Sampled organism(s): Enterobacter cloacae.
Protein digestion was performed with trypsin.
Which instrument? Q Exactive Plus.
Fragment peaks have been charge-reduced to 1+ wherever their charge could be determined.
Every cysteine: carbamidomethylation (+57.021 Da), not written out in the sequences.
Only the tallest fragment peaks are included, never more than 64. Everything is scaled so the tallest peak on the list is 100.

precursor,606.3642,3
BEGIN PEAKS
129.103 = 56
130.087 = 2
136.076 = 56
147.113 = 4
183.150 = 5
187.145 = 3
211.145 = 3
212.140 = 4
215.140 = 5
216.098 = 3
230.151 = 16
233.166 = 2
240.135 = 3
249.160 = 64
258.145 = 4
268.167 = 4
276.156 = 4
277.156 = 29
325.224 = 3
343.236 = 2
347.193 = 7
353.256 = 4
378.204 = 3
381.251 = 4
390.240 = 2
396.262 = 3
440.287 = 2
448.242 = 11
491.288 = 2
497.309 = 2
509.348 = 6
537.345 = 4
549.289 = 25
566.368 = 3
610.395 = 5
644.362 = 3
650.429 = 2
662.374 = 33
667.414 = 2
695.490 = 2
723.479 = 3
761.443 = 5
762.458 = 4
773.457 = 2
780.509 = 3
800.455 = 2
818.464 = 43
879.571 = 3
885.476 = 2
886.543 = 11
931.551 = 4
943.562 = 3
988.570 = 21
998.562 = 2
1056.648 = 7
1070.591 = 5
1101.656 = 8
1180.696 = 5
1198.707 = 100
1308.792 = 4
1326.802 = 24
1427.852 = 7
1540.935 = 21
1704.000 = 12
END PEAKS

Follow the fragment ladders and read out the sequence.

The precursor ion (m/z 606.3642, charge 3+) has a neutral mass of 1816.071 Da.

y ladder from the C-terminus, baseline water + proton = 19.018:
y1 147.113: +128.095 = K
y2 276.156: +129.043 = E
y3 347.193: +71.037 = A
y4 448.242: +101.049 = T
y5 549.289: +101.047 = T
y6 662.374: +113.085 = L/I
y7 761.443: +99.069 = V
y8 818.464: +57.021 = G
y9 931.551: +113.087 = L/I
y10 988.570: +57.019 = G
y11 1101.656: +113.086 = L/I
y12 1198.707: +97.051 = P
y13 1326.802: +128.095 = K
y14 1427.852: +101.050 = T
y15 1540.935: +113.083 = L/I
y16 1704.000: +163.065 = Y
From the last y ion to the intact peptide (MH+): 113.08 = L/I

The b series goes from the N-terminus, and its starting value is a proton (1.007):
b2 277.156: +276.149 = a gap (could be L/I + Y, in either order)
b3 390.240: +113.084 = L/I
b4 491.288: +101.048 = T
b? 886.543: +395.255 = a gap, left open
b? 1056.648: +170.105 = a gap (could be A + V, or G + L/I, in either order)

The peptide LYLTKPLGIGVLTTAEK is the match, with a theoretical mass of 1816.071 Da. The mass differences alone cannot distinguish L from I.

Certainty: confident, 99%
Marked peaks: y1-18 (129.103), y1-17 (130.087), immonium Y (136.076), y1 (147.113), internal PL-28 (183.150), internal LT-28 (187.145), internal PL (211.145), internal TK-18 (212.140), internal LT (215.140), internal TK (230.151), a2 (249.160), y2-18 (258.145), internal PLG (268.167), y2 (276.156), b2 (277.156), internal LTK-18 (325.224), internal LTK (343.236), y3 (347.193), internal YLT (378.204), internal PLGI (381.251), b3 (390.240), internal KPLG (396.262), internal LTKP (440.287), y4 (448.242), b4 (491.288), internal PLGIGV (537.345), y5 (549.289), y6-18 (644.362), y6 (662.374), y7 (761.443), y7 iso1 (762.458), y8-18 (800.455), y8 (818.464), b8 (886.543), y9 (931.551), y10 (988.570), b10 (1056.648), y11 (1101.656), y12-18 (1180.696), y12 (1198.707), y13-18 (1308.792), y13 (1326.802), y14 (1427.852), y15 (1540.935), y16 (1704.000)